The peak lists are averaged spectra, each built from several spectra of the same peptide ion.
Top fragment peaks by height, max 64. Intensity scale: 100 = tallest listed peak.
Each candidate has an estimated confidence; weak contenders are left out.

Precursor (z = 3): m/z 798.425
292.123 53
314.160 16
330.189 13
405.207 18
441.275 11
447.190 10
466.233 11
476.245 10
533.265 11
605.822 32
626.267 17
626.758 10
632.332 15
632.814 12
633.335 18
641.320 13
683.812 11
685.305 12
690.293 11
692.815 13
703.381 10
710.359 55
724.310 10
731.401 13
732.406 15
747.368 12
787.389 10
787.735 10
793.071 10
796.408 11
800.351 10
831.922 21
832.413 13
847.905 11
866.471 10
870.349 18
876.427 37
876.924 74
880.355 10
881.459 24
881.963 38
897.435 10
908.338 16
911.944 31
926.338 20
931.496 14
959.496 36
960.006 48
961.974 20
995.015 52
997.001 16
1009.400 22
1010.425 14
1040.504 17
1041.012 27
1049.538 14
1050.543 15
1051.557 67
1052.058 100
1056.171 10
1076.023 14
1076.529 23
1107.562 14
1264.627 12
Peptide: YQLAGVVAVEVTGGPEIPFHPGR
Posterior probability: 90%
Mods: none
Formula: C110H169N29O31
Theoretical neutral mass: 2392.2539 Da
Share of listed intensity explained: 48%
Cleavages seen: 10 of 22
Stretches of unproven order: Y1-Q2, V9-V11, T12-G14, P15-I17, P18-R23
Explained peaks:
m/z 710.359: y6
m/z 1049.538: y9
m/z 1264.627: y12
m/z 632.814: y12^2
m/z 796.408: y15^2
m/z 831.922: y16^2
m/z 881.459: y17^2
m/z 959.496: y19^2
m/z 995.015: y20^2
m/z 1051.557: y21^2
m/z 292.123: b2
m/z 405.207: b3
m/z 476.245: b4
m/z 533.265: b5
m/z 632.332: b6
m/z 731.401: b7
m/z 787.389: y15-H2O^2
m/z 832.413: y16^2 13C
m/z 881.963: y17^2 13C
m/z 960.006: y19^2 13C
m/z 1050.543: y9 13C
m/z 1052.058: y21^2 13C

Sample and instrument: In terms of species, the sample is from Zea mays. Frag. method: CID.